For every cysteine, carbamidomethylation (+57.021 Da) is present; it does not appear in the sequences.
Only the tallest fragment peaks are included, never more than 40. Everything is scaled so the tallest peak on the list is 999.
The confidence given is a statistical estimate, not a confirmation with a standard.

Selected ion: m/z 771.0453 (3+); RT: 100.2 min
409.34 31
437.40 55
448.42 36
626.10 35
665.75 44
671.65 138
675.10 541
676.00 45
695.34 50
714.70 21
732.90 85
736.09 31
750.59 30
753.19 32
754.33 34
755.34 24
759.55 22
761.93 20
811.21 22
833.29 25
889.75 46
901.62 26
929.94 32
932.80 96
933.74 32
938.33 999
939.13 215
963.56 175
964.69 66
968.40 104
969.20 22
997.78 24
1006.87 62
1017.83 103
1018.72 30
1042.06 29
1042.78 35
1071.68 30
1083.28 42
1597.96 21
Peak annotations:
  448.42 y4+
  675.10 y11++
  833.29 y14++ +NSD
  889.75 y15++ +I
  938.33 y16++ +P
  1006.87 y17++ +H
  671.65 y17+++
  1042.06 y18++ +A
  695.34 y18+++
  437.40 b4+
  963.56 b9+
  811.21 b14++
  932.80 b16++ +QD
  968.40 b17++ +A
  1017.83 b18++ +V
  1083.28 b19++ +M
  997.78 y17-H2O++
  409.34 a4+
  964.69 b9+ M+1
Suggested sequence: DIAHPINSDMRQEIQDAVMK [99%]
Elemental formula: C96H159N29O33S2
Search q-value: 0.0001
Protein's organism: Staphylococcus aureus
Order not shown by the fragments: D1-I2, N7-D9, M10-I14, Q15-D16

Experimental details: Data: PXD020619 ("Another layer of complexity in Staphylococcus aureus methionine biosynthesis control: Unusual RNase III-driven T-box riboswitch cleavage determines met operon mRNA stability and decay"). Organism: Staphylococcus aureus subsp. aureus str. Newman. Peptides were produced with trypsin as the protease. The spectra were recorded with CID fragmentation. The fragment scans are low resolution (about ±0.5 m/z).